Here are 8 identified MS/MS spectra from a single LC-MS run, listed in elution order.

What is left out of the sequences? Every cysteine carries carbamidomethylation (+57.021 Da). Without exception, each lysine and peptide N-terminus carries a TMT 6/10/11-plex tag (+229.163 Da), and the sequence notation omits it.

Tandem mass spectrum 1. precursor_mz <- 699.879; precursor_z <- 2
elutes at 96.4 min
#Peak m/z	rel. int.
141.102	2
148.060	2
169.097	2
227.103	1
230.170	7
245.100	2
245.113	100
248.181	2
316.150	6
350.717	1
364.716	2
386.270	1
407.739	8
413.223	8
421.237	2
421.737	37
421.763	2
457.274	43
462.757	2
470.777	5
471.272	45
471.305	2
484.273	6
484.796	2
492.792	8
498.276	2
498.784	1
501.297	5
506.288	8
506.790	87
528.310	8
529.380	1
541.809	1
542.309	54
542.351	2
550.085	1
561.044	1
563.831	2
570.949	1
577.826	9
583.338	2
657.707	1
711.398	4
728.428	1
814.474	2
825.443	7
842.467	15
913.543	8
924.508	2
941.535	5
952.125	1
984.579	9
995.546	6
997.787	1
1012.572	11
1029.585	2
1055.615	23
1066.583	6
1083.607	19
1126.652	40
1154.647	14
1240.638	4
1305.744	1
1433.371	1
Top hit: RDVQNVAAAPE
Assignment confidence: high
Mods: only the fixed ones
Formula: C56[13C]4H100N17[15N]O20
Explained intensity: 82%
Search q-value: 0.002
Specificity: one end was not made by the enzyme
Peak identities:
  141.102 AP-CO internal
  148.060 y1
  169.097 AP internal
  227.103 y2-H2O
  230.170 cleaved tag
  245.113 y2
  316.150 y3
  386.270 b1
  413.223 b5-NH3^2+
  421.737 b5^2+
  462.757 b6-NH3^2+
  471.272 b6^2+
  484.273 b2-NH3
  498.276 b7-NH3^2+
  501.297 b2
  506.790 b7^2+
  542.309 b8^2+
  577.826 b9^2+
  583.338 b3-NH3
  711.398 b4-NH3
  728.428 b4
  814.474 a5
  825.443 b5-NH3
  842.467 b5
  913.543 a6
  924.508 b6-NH3
  941.535 b6
  984.579 a7
  995.546 b7-NH3
  1012.572 b7
  1055.615 a8
  1066.583 b8-NH3
  1083.607 b8
  1126.652 a9
  1154.647 b9

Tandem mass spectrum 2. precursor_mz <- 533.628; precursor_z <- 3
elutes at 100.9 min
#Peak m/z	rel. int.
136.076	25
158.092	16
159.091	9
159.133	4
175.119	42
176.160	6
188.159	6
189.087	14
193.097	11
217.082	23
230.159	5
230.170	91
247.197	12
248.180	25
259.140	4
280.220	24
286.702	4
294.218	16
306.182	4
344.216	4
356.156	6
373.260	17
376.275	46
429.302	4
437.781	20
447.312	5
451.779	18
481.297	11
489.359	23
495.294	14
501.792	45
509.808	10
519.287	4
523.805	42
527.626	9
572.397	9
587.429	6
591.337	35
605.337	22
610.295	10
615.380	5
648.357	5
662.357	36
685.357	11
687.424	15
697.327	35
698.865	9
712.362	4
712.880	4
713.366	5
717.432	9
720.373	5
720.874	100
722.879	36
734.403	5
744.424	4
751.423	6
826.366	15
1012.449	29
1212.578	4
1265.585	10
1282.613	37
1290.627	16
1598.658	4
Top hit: KWESGYNTR
Assignment confidence: high
Mods: only the fixed ones
Formula: C66[13C]8H113N17[15N]2O20
Explained intensity: 40%
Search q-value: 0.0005
Specificity: one end was not made by the enzyme
Peak identities:
  136.076 imm(Y)
  158.092 y1-NH3
  159.091 imm(W)
  175.119 y1
  230.170 cleaved tag
  259.140 y2-NH3
  294.218 b1^2+
  451.779 b3^2+
  495.294 b4^2+
  523.805 b5^2+
  527.626 p-H2O^3+
  587.429 b1
  605.337 b6^2+
  610.295 y5
  662.357 b7^2+
  697.327 y6
  712.880 b8^2+
  826.366 y7
  1012.449 y8

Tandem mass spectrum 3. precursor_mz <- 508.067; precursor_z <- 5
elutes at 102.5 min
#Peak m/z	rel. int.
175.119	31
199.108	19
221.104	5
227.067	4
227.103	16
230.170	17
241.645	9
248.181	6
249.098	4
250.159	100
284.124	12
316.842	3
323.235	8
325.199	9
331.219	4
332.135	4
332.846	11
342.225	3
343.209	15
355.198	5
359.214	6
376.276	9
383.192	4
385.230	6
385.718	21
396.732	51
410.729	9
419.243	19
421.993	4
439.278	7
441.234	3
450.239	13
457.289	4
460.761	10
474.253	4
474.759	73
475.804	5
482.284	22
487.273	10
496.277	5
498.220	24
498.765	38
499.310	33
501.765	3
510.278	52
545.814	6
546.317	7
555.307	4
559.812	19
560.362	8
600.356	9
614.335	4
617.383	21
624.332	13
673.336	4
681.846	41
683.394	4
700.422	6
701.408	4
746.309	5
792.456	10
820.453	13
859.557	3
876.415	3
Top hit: EQLM(ox)HQAVEDLPEGVDPARR selected as M+1
Assignment confidence: fairly high
Mods: oxidation on M4
Formula: C104[13C]4H176N31[15N]O36S
Explained intensity: 45%
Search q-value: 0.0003
Peak identities:
  175.119 y1
  230.170 cleaved tag
  241.645 y4-NH3^2+
  250.159 y4^2+
  284.124 PEG internal
  325.199 PAR internal
  331.219 y2
  332.846 y9^3+
  359.214 b1
  383.192 PEGV internal
  385.230 y3-NH3
  385.718 y7^2+
  441.234 y8-H2O^2+
  450.239 y8^2+
  482.284 y4-NH3
  487.273 b2
  498.220 PEGVD internal
  498.765 y9^2+
  499.310 y4
  555.307 y10^2+
  600.356 b3
  614.335 y5
  683.394 b4-CH4SO
  820.453 b5-CH4SO

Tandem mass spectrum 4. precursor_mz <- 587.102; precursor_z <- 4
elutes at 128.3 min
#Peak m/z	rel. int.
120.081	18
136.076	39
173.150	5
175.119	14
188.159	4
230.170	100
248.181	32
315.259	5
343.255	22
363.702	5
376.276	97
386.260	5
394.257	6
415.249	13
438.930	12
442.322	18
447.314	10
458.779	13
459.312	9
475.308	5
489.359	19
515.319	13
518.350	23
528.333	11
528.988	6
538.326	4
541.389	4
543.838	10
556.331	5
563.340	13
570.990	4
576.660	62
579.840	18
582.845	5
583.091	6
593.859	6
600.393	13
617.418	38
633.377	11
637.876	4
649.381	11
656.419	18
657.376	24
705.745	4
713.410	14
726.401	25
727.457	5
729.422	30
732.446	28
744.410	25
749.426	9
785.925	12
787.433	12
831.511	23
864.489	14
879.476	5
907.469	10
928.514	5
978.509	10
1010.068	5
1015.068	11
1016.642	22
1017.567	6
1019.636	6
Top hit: AKEELERQAVDQIK selected as M+1
Assignment confidence: high
Mods: only the fixed ones
Formula: C94[13C]12H181N24[15N]3O31
Explained intensity: 47%
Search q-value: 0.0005
Peak identities:
  230.170 cleaved tag
  376.276 y1
  394.257 b3^2+
  438.930 b7^3+
  458.779 b4^2+
  489.359 y2
  515.319 b5^2+
  576.660 b11^3+
  579.840 b6^2+
  593.859 y8^2+
  600.393 y3-NH3
  617.418 y3
  649.381 b7-NH3^2+
  713.410 b8-NH3^2+
  732.446 y4
  831.511 y5
  864.489 b11^2+
  928.514 b12^2+

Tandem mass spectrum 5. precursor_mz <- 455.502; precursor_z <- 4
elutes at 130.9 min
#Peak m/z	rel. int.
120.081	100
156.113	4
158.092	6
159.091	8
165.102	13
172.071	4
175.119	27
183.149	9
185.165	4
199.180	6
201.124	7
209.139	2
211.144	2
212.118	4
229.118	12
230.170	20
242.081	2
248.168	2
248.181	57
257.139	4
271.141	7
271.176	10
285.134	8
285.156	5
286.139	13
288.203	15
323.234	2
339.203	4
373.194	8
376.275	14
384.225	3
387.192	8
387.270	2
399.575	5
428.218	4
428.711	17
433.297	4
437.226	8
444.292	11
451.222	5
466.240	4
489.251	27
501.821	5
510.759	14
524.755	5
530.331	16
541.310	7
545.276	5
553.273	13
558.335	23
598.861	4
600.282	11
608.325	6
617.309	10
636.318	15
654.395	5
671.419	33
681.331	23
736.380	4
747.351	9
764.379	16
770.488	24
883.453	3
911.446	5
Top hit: FQSGDFHVINGVLR selected as M+1
Assignment confidence: high
Mods: only the fixed ones
Formula: C80[13C]4H129N22[15N]O22
Explained intensity: 48%
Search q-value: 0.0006
Peak identities:
  120.081 imm(F)
  158.092 y1-NH3
  172.071 NG internal
  175.119 y1
  230.170 cleaved tag
  257.139 FH-CO internal
  271.141 NGV internal
  271.176 y2-NH3
  285.134 FH internal
  285.156 ING internal
  288.203 y2
  384.225 VING internal
  387.270 y3
  444.292 y4
  524.755 b7^2+
  541.310 y5-NH3
  558.335 y5
  654.395 y6-NH3
  671.419 y6
  736.380 a5
  747.351 b5-NH3
  764.379 b5
  770.488 y7
  883.453 a6
  911.446 b6

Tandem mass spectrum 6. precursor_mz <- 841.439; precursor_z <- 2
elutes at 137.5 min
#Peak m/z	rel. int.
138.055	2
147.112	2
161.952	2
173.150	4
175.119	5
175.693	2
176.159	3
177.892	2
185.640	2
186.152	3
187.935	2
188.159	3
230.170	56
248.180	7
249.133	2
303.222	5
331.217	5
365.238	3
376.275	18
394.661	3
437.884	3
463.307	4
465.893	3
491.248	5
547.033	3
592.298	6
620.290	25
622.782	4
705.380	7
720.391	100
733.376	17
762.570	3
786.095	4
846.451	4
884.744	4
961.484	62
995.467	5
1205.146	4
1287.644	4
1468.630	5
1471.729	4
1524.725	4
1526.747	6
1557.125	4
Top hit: TCELLDPCSK selected as M+1
Assignment confidence: high
Mods: only the fixed ones
Formula: C65[13C]8H123N15[15N]2O23S2
Explained intensity: 74%
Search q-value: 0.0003
Peak identities:
  230.170 cleaved tag
  303.222 a1
  331.217 b1
  376.275 y1
  463.307 y2
  491.248 b2
  592.298 a3
  620.290 b3
  705.380 a4
  720.391 y4
  733.376 b4
  846.451 b5
  961.484 b6

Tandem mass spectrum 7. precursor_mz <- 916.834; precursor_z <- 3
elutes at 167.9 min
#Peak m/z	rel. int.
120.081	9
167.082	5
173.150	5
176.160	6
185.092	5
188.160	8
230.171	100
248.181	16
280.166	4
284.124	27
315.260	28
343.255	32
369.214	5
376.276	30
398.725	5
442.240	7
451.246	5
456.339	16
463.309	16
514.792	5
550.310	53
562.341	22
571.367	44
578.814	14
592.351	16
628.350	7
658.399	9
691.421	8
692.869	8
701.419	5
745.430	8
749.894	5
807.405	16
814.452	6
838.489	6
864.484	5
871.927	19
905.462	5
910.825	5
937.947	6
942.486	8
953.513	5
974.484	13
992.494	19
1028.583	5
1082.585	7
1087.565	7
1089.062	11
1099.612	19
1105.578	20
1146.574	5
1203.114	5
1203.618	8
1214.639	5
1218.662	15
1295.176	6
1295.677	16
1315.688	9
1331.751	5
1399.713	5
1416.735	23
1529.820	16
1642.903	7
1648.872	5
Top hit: ILDSSCSLLITTDAFYRGEK selected as M+1
Assignment confidence: fairly high
Mods: only the fixed ones
Formula: C116[13C]8H201N27[15N]2O38S
Explained intensity: 69%
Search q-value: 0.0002
Peak identities:
  120.081 imm(F)
  230.171 cleaved tag
  315.260 a1
  343.255 b1
  376.276 y1
  456.339 b2
  514.792 y6^2+
  550.310 y7^2+
  562.341 y3
  571.367 b3
  658.399 b4
  701.419 y4-NH3
  745.430 b5
  864.484 y5-NH3
  905.462 b6
  910.825 p-NH3^3+
  974.484 b7-H2O
  992.494 b7
  1028.583 y6
  1082.585 y7-NH3
  1087.565 b8-H2O
  1089.062 y17^2+
  1099.612 y7
  1105.578 b8
  1146.574 y18^2+
  1203.114 y19^2+
  1203.618 y19^2+ 13C
  1214.639 y8
  1218.662 b9
  1315.688 y9
  1331.751 b10
  1399.713 y10-NH3
  1416.735 y10
  1529.820 y11
  1642.903 y12
  1648.872 b13

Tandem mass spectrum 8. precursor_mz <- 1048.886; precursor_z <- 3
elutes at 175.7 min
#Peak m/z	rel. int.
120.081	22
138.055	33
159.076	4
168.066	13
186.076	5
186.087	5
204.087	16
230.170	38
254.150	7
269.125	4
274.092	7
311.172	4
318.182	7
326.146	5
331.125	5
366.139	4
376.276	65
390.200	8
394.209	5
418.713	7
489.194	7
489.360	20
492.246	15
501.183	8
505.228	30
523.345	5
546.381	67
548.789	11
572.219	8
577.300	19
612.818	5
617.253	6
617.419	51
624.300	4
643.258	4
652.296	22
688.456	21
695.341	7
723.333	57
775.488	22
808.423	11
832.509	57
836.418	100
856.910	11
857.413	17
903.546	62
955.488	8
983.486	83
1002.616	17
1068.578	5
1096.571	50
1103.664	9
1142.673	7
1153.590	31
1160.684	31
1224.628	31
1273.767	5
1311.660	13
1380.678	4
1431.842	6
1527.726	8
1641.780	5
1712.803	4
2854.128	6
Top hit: CDFALFLGASSENAGTLGTVAGSAAGLK selected as M+1
Assignment confidence: high
Mods: only the fixed ones
Formula: C132[13C]8H225N33[15N]2O44S
Explained intensity: 81%
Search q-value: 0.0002
Peak identities:
  120.081 imm(F)
  159.076 AS internal
  186.087 NA internal
  230.170 cleaved tag
  318.182 FLG internal
  331.125 SEN internal
  376.276 y1
  390.200 b1
  489.360 y2
  505.228 b2
  546.381 y3
  617.419 y4
  624.300 a3
  652.296 b3
  688.456 y5
  695.341 a4
  723.333 b4
  775.488 y6
  808.423 a5
  832.509 y7
  836.418 b5
  903.546 y8
  955.488 a6
  983.486 b6
  1002.616 y9
  1068.578 a7
  1096.571 b7
  1103.664 y10
  1142.673 y11-H2O
  1153.590 b8
  1160.684 y11
  1224.628 b9
  1273.767 y12
  1311.660 b10
  1380.678 b11-H2O
  1431.842 y14
  1527.726 b12
  1641.780 b13
  1712.803 b14

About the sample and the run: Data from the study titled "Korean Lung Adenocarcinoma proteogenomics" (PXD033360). Organism: Homo sapiens. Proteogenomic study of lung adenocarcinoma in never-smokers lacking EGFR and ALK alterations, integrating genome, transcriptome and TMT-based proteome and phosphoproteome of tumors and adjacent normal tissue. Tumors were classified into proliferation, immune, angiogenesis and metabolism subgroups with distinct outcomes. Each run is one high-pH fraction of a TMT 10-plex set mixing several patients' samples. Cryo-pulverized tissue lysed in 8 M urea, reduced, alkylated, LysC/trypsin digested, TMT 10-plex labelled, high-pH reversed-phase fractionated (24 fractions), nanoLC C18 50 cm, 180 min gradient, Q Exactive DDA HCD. The proteins were cleaved with trypsin. The fragmentation method was HCD, and the measurements were made on Q Exactive.